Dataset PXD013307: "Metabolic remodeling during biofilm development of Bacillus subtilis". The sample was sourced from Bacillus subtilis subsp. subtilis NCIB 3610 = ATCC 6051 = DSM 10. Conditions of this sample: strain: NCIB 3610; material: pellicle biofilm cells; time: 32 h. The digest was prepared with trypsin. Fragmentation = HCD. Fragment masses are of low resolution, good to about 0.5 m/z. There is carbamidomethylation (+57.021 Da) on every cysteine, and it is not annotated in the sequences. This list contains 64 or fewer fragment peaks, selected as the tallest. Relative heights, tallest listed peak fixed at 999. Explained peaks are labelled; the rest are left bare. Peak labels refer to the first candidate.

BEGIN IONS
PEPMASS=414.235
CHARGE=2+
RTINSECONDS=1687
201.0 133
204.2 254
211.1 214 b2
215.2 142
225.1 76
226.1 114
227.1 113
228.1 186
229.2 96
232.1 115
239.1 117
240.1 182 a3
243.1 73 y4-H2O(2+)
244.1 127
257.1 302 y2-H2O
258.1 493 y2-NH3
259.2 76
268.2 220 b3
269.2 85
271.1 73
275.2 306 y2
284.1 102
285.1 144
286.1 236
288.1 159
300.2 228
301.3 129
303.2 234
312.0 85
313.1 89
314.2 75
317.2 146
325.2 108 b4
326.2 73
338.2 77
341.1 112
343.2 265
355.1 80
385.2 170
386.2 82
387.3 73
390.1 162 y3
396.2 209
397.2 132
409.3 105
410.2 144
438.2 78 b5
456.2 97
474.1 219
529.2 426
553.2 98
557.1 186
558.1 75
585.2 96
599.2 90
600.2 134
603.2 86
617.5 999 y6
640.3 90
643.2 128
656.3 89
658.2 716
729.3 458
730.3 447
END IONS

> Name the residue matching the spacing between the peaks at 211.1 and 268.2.
The difference is 57.1, which corresponds to glycine (G), residue mass 57.0.

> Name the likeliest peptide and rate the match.
PIGGIDQK (99%)